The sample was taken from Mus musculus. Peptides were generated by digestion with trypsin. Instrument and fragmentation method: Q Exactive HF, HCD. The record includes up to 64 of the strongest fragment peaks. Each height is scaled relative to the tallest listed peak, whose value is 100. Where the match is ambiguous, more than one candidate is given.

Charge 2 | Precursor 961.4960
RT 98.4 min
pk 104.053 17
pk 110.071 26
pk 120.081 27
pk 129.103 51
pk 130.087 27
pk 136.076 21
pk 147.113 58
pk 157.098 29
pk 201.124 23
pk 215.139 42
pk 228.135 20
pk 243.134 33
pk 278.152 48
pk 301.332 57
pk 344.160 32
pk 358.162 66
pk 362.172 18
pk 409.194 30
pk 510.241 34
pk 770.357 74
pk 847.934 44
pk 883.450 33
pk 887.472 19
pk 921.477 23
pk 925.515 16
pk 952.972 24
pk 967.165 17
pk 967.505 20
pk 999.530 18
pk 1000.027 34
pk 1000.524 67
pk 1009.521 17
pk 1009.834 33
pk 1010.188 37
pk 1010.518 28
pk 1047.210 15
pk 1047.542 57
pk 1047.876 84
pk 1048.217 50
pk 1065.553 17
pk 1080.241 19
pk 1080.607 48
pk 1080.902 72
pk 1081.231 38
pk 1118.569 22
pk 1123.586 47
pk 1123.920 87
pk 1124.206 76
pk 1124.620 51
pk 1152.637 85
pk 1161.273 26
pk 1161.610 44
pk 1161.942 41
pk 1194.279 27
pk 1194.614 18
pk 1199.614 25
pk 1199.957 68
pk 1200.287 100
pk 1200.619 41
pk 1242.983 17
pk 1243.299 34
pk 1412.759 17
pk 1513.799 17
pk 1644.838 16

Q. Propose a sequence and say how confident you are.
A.
- GVAPLWMRQIPYTMMK: confident, 99%

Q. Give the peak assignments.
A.
147.11 → y(1)
278.15 → y(2)
409.19 → y(3)
510.24 → y(4)
770.36 → y(6)
883.45 → y(7)
847.93 → y(13)²⁺
157.10 → b(2)
228.14 → b(3)
1152.64 → b(10)
1412.76 → b(12)
1513.80 → b(13)
1644.84 → b(14)
130.09 → y(1)-NH3
129.10 → a(2)
344.16 → internal PYT-H2O
362.17 → internal PYT
104.05 → imm(M)
136.08 → imm(Y)

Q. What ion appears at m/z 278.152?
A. It is y(2) at m/z 278.152: the last 2 residues (MK), charge 1+.

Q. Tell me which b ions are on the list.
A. b2, b3, b10, b12, b13 and b14.

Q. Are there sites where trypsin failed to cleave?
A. Count: 1. Location: after R8.

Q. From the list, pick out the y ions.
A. y1, y2, y3, y4, y6, y7 and y13.